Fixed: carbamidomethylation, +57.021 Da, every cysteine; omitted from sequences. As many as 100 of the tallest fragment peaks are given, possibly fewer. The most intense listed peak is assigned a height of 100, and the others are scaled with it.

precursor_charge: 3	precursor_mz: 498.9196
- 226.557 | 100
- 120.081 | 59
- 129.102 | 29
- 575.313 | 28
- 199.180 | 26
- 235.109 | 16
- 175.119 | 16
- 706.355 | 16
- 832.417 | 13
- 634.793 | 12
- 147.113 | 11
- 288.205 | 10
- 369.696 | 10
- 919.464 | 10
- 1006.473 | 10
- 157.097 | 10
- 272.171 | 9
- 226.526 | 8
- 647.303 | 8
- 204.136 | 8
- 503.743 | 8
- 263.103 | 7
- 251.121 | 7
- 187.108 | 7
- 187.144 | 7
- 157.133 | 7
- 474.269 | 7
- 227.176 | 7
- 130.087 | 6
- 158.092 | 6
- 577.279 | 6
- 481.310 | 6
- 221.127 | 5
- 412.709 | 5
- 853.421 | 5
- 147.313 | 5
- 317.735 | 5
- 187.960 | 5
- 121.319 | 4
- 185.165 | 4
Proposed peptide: LIDFSSGKDDELR
Confidence: firm
Calculated monoisotopic mass: 1493.7362 Da
Intensity explained: 34%
Bonds covered: 7 of 12
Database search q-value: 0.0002
Measured neutral mass: 1493.737 Da
Order taken from the database: G7-K8, D9-E11
Ions assigned: 120.08 [immonium F] | 158.09 [y1-NH3] | 175.12 [y1] | 199.18 [a2] | 227.18 [b2] | 288.21 [y2] | 503.74 [y9²⁺] | 577.28 [y10²⁺] | 634.79 [y11²⁺] | 647.30 [y5] | 832.42 [y7] | 1006.47 [y9]

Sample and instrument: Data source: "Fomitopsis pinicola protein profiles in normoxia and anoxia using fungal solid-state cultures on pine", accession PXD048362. The sample comes from Fomitopsis pinicola. The proteins had been digested by trypsin. MS/MS acquired on Orbitrap Exploris 480.